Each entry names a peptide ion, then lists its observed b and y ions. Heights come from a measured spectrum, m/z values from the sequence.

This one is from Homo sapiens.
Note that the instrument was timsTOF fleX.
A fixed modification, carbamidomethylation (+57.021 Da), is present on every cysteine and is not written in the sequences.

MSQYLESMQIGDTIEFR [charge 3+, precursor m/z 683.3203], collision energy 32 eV
```text
MZ: 837.410 | intensity: 369 | assignment: y7
MZ: 839.360 | intensity: 271 | assignment: b7
MZ: 950.494 | intensity: 999 | assignment: y8
MZ: 970.401 | intensity: 475 | assignment: b8
MZ: 1078.553 | intensity: 291 | assignment: y9
MZ: 1098.459 | intensity: 330 | assignment: b9
```

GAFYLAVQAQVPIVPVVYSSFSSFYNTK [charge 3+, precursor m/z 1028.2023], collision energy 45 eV
```text
MZ: 813.396 | intensity: 738 | assignment: y14^2+
MZ: 846.399 | intensity: 535 | assignment: y7
MZ: 850.446 | intensity: 606 | assignment: b8
MZ: 862.930 | intensity: 678 | assignment: y15^2+
MZ: 921.483 | intensity: 131 | assignment: b9
MZ: 967.999 | intensity: 916 | assignment: y17^2+
MZ: 993.468 | intensity: 868 | assignment: y8
MZ: 1017.533 | intensity: 939 | assignment: y18^2+
MZ: 1049.542 | intensity: 999 | assignment: b10
MZ: 1080.500 | intensity: 547 | assignment: y9
MZ: 1148.610 | intensity: 642 | assignment: b11
MZ: 1167.532 | intensity: 131 | assignment: y10
```

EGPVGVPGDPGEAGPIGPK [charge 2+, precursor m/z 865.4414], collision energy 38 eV
```text
MZ: 808.384 | intensity: 242 | assignment: b9
MZ: 922.499 | intensity: 999 | assignment: y10
MZ: 1094.548 | intensity: 284 | assignment: y12
MZ: 1191.600 | intensity: 904 | assignment: y13
MZ: 1347.690 | intensity: 294 | assignment: y15
```

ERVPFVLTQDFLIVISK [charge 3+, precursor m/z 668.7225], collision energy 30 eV
```text
MZ: 841.493 | intensity: 666 | assignment: b7
MZ: 886.011 | intensity: 884 | assignment: b15^2+
MZ: 934.561 | intensity: 551 | assignment: y8
MZ: 942.541 | intensity: 563 | assignment: b8
MZ: 1062.619 | intensity: 999 | assignment: y9
MZ: 1163.667 | intensity: 166 | assignment: y10
```

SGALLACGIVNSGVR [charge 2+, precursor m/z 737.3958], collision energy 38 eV
```text
MZ: 801.458 | intensity: 106 | assignment: y8
MZ: 843.439 | intensity: 336 | assignment: b9
MZ: 942.508 | intensity: 475 | assignment: b10
MZ: 961.488 | intensity: 991 | assignment: y9
MZ: 1032.526 | intensity: 999 | assignment: y10
MZ: 1145.609 | intensity: 360 | assignment: y11
```

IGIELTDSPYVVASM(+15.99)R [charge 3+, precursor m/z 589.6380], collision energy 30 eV
```text
MZ: 742.359 | intensity: 337 | assignment: y13^2+
MZ: 827.411 | intensity: 624 | assignment: y15^2+
MZ: 841.424 | intensity: 337 | assignment: y7
MZ: 926.483 | intensity: 999 | assignment: b9
MZ: 938.476 | intensity: 799 | assignment: y8
MZ: 1089.546 | intensity: 999 | assignment: b10
```

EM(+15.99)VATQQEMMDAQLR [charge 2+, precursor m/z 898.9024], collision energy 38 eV
```text
MZ: 864.407 | intensity: 783 | assignment: y7
MZ: 933.398 | intensity: 529 | assignment: b8
MZ: 993.449 | intensity: 920 | assignment: y8
MZ: 1064.439 | intensity: 196 | assignment: b9
MZ: 1195.479 | intensity: 999 | assignment: b10
```

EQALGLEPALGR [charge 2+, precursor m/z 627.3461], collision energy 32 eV
```text
MZ: 612.335 | intensity: 65 | assignment: b6
MZ: 812.462 | intensity: 294 | assignment: y8
MZ: 925.547 | intensity: 423 | assignment: y9
MZ: 996.584 | intensity: 999 | assignment: y10
MZ: 1022.552 | intensity: 294 | assignment: b10
MZ: 1124.642 | intensity: 65 | assignment: y11
```

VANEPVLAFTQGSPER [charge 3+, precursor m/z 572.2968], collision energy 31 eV
```text
MZ: 921.442 | intensity: 828 | assignment: y8
MZ: 941.509 | intensity: 585 | assignment: b9
MZ: 992.480 | intensity: 999 | assignment: y9
MZ: 1042.557 | intensity: 268 | assignment: b10
MZ: 1105.564 | intensity: 585 | assignment: y10
```